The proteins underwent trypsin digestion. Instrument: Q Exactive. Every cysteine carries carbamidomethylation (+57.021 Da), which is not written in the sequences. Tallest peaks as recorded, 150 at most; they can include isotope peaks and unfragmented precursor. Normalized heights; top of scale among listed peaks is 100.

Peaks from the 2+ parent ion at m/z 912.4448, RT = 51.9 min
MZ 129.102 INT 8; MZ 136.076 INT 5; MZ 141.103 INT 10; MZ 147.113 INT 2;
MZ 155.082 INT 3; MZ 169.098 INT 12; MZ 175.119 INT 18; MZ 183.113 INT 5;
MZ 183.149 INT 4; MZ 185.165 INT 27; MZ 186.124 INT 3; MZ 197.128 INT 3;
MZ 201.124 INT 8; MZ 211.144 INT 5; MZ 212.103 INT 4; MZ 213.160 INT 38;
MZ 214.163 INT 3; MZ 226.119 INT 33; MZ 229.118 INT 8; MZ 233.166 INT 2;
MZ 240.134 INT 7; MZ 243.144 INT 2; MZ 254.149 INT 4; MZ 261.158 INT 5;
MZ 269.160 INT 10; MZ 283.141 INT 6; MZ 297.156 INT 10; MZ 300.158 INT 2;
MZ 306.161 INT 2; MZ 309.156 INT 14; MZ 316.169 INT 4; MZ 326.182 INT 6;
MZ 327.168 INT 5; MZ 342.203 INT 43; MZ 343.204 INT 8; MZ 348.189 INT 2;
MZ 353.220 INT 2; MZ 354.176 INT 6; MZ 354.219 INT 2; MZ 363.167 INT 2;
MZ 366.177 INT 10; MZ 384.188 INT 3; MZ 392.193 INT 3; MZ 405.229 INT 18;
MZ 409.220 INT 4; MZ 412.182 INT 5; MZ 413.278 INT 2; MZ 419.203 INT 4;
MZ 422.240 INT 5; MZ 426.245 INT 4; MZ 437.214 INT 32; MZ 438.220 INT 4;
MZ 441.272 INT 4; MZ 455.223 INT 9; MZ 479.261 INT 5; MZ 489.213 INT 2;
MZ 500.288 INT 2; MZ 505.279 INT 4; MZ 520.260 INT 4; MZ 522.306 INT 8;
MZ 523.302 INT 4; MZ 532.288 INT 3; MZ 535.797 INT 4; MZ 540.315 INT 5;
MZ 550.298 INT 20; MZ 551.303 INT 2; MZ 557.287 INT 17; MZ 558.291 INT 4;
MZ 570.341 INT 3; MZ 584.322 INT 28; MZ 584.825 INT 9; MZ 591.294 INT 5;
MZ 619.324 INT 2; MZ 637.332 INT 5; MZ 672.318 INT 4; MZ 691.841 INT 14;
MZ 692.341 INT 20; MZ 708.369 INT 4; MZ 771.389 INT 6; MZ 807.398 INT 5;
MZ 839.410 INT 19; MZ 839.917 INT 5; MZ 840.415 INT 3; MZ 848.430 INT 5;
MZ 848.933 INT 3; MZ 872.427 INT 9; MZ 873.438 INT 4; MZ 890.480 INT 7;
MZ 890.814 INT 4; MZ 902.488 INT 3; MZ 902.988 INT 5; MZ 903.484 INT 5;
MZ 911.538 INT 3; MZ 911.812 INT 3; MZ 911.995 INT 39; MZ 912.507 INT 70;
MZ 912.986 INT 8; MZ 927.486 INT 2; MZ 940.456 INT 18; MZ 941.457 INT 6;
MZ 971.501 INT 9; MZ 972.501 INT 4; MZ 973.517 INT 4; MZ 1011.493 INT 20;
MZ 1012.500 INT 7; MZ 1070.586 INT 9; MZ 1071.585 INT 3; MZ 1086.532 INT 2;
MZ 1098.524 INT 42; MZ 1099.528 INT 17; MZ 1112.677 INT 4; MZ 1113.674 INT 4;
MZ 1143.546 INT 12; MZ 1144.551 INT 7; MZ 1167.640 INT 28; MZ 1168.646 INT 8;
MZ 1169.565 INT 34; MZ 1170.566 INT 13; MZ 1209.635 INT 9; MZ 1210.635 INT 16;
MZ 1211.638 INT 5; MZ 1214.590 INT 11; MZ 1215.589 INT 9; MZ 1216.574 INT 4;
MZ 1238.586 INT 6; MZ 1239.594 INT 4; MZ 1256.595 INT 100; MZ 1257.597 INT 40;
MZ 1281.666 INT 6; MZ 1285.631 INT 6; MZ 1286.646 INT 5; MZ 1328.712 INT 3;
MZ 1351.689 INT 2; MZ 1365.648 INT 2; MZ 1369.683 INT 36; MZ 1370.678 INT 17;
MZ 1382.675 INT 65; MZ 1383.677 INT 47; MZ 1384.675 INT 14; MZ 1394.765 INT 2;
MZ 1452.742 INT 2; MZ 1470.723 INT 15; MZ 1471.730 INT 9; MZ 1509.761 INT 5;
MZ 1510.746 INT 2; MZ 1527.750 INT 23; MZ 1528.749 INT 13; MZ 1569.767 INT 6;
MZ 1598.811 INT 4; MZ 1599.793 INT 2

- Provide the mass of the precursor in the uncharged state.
  Evaluating 2 × (m/z − 1.00728) gives 1822.875 Da.

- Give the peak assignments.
  141.103 → PA-CO internal
155.082 → GP internal
169.098 → PA internal
175.119 → y1+
183.113 → IS-H2O internal
201.124 → IS internal
226.119 → b3+
269.160 → a4+
283.141 → GPAG internal
297.156 → b4+
306.161 → y2+
326.182 → a5+
327.168 → PAGT internal
354.176 → b5+
405.229 → y3+
437.214 → b6-H2O+
438.220 → b6-H2O+ isotope
455.223 → b6+
520.260 → y4+
550.298 → b7-H2O+
551.303 → b7-H2O+ isotope
591.294 → y5+
637.332 → b8-H2O+
692.341 → y6+
708.369 → b9-H2O+
839.410 → y7+
840.415 → y7+ isotope
848.430 → y17++
848.933 → y17++ isotope
940.456 → y8+
941.457 → y8+ isotope
1011.493 → y9+
1012.500 → y9+ isotope
1098.524 → y10+
1099.528 → y10+ isotope
1169.565 → y11+
1170.566 → y11+ isotope
1238.586 → y12-H2O+
1239.594 → y12-H2O+ isotope
1256.595 → y12+
1257.597 → y12+ isotope
1369.683 → y13+
1370.678 → y13+ isotope
1470.723 → y14+
1471.730 → y14+ isotope
1527.750 → y15+
1528.749 → y15+ isotope

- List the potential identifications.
  AGPAGTISASATFTADVMR
How sure: probable, 90%

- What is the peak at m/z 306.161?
  That's y2+ at m/z 306.161, in other words the last 2 residues (MR), charge 1+.

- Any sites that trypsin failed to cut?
  Zero.

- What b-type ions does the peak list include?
  b3, b4, b5 and b6.